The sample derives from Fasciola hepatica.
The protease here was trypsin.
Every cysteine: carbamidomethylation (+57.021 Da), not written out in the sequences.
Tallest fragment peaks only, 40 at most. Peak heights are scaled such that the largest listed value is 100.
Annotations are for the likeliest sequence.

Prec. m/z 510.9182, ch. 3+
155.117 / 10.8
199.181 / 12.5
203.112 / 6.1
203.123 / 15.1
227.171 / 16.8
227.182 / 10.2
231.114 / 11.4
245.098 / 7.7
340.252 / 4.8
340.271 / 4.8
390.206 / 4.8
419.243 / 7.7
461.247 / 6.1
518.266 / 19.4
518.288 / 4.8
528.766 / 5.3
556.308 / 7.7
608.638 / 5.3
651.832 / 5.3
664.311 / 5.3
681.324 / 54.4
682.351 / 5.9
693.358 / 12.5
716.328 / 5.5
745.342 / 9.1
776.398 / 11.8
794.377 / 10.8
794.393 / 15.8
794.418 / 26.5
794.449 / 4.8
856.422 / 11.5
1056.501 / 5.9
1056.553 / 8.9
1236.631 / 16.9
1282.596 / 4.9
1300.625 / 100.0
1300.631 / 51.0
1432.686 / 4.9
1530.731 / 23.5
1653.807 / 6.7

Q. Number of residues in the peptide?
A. The peptide is 12 residues long.

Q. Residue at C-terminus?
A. R, arginine.

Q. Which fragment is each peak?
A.
203.123  a2
231.114  b2
419.243  y3
528.766  y8^2+
556.308  y4
693.358  y5
716.328  y11^2+
856.422  y6
1056.553  y8
1236.631  y10-64
1282.596  y10-18
1300.631  y10
1530.731  prec

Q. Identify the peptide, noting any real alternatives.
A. VMPM[+15.9949]SLYHHLMR
Reliability: probable, 95%